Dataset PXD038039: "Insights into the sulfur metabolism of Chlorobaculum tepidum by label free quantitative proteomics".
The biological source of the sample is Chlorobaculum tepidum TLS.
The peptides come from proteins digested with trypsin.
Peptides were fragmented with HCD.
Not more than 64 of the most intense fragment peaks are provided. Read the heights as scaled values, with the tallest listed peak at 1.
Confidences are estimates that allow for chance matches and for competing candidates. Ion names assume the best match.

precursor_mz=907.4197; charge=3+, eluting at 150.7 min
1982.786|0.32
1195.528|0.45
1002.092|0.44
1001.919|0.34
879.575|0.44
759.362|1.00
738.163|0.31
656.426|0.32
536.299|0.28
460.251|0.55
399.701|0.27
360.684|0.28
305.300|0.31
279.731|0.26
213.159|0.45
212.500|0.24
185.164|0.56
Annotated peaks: 759.362 is y7, 460.251 is y4, 1195.528 is y11
Best hit: EGLSEVHPADFMLVGTYDPSDGEVR
ID confidence: 0.60
Neutral mass: 2719.237 Da